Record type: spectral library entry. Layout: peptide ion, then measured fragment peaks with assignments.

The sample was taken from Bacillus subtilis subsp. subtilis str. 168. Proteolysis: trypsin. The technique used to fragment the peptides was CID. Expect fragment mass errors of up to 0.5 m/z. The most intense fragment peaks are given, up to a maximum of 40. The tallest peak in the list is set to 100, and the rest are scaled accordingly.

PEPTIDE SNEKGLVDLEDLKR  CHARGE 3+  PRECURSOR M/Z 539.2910
321.76	15	?
369.25	14	?
373.20	13	?
374.25	12	?
387.35	100	y6^2
408.18	18	?
416.20	30	y3
444.73	20	y7^2
466.47	13	?
479.03	12	b9^2
494.45	23	y8^2
495.25	38	?
504.96	16	?
510.44	15	?
516.27	12	b5
521.31	55	?
522.31	20	?
527.39	18	?
528.13	16	?
529.65	32	?
530.46	23	?
531.31	61	y4
532.35	14	y4 isotope
579.57	73	y10^2
580.57	18	?
629.40	21	b6
642.51	16	?
643.55	71	y11^2
644.43	14	?
660.42	72	y5
661.38	22	y5 isotope
699.12	20	?
701.56	59	?
708.16	50	y12^2
728.43	18	b7
729.72	18	?
773.55	12	y6
843.43	63	b8
844.54	19	b8 isotope
888.53	20	y7
Match probability: 0.99

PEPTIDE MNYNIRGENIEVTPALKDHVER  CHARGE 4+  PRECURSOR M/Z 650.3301
246.13	3	b2
467.27	9	?
485.31	8	?
533.00	15	y9^2
533.95	4	?
538.39	5	?
540.33	4	y4
543.74	4	?
580.91	3	?
583.54	15	y10^2
585.53	3	?
589.29	6	?
590.09	4	?
594.95	6	?
603.47	8	?
632.77	17	y11^2
633.49	16	?
634.60	4	?
637.59	6	?
638.53	4	?
641.16	5	?
641.89	7	?
688.33	5	?
689.04	4	?
692.90	6	?
697.64	32	y12^2
698.50	5	?
731.10	30	y19^3
732.01	4	?
754.33	3	?
779.56	6	?
785.48	100	y20^3
786.30	8	?
811.29	5	?
817.47	11	y21-18^3 or y21-17^3
818.33	3	?
823.49	62	y21^3
824.22	7	?
826.82	6	?
874.08	8	?
Match probability: 0.99

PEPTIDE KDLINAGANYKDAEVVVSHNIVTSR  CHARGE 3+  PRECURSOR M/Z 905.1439
655.52	15	b6
689.50	23	y6
752.29	15	?
787.86	16	?
798.67	40	?
799.45	15	?
802.18	26	b15^2
824.53	38	y23^3
826.54	44	y7
827.70	25	?
851.78	39	b16^2
862.89	51	y24^3
872.78	19	?
878.75	16	?
883.51	17	?
886.77	28	?
887.69	26	?
889.51	19	?
893.70	23	?
895.77	22	?
913.66	41	y8
914.70	20	y8 isotope
966.39	17	y17^2
1001.95	15	y18^2
1012.71	88	y9
1013.71	59	y9 isotope
1030.37	64	y19^2
1031.16	23	?
1065.90	52	y20^2
1066.82	20	?
1111.76	57	y10
1112.72	36	y10 isotope
1122.98	100	y21^2
1123.73	26	?
1127.58	15	?
1179.43	31	y22^2
1210.81	21	y11
1211.82	17	y11 isotope
1236.04	26	y23^2
1294.02	19	?
Match probability: 0.99

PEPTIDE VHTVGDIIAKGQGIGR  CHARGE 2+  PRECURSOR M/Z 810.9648
237.03	7	b2
338.19	13	b3
587.41	43	y6
609.49	11	b6
683.87	14	?
693.08	79	y14^2
694.11	11	?
704.24	16	?
708.35	13	?
709.08	8	?
715.51	24	y7
722.47	17	b7
748.59	7	?
752.70	16	y15-18^2
761.53	37	y15^2
779.85	9	?
786.52	40	y8
787.64	7	y8 isotope
788.45	11	?
789.20	12	?
792.76	32	?
793.64	29	?
801.96	100	p-18^2
802.65	26	?
817.67	7	b8-18
835.59	16	b8
872.62	9	?
888.64	9	b9-18
899.65	38	y9
906.54	18	b9
1012.69	38	y10
1034.66	16	b10
1046.52	14	?
1127.89	11	y11
1184.77	48	y12
1185.91	8	y12 isotope
1283.86	33	y13
1366.93	12	y14-18
1385.00	34	y14
1385.97	8	y14 isotope
Match probability: 0.99